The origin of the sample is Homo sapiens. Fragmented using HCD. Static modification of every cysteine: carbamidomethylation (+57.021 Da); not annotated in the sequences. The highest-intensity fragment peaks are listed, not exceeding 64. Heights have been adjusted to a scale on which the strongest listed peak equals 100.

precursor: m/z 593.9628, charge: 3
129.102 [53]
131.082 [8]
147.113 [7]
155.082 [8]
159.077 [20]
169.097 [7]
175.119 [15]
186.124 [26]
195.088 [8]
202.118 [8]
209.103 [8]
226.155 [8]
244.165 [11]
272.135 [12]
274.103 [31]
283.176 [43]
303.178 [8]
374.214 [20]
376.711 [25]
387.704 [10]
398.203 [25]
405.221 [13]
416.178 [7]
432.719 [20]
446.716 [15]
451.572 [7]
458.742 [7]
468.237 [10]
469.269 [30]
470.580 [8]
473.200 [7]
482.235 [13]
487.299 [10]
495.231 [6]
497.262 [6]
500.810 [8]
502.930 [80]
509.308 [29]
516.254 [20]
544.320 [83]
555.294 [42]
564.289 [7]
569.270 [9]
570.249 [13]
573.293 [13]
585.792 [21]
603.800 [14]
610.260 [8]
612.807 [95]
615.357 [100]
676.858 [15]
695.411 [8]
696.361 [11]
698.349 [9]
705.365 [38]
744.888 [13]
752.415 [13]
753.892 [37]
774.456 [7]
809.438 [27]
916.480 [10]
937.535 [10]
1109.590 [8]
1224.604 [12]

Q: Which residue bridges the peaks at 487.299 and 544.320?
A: Gap of 57.021 observed, consistent with residue mass 57.021 for glycine (G).

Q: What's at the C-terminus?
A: Arginine, symbol R.

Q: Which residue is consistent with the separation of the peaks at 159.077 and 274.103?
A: The gap equals 115.026 and corresponds to aspartate (D), which has a residue mass of 115.027.

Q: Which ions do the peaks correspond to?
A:
175.119 → y1
303.178 → y3
374.214 → y4
487.299 → y5
544.320 → y6
615.357 → y7
752.415 → y8
376.711 → y8++
809.438 → y9
405.221 → y9++
937.535 → y10
469.269 → y10++
1109.590 → y12
555.294 → y12++
1224.604 → y13
612.807 → y13++
676.858 → y14++
705.365 → y15++
753.892 → y16++
502.930 → y16+++
159.077 → b2
274.103 → b3
603.800 → y13-H2O++
696.361 → y15-H2O++
744.888 → y16-H2O++
131.082 → a2
155.082 → int(PG)
186.124 → int(GK)
195.088 → int(GH)
209.103 → int(HA)
283.176 → int(PGK)
398.203 → int(DPGK)
416.178 → int(KN(deam)GD)
570.249 → int(PGKN(deam)GD)

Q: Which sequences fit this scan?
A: TGDPGKN(deam)GDKGHAGLAGAR (0.99)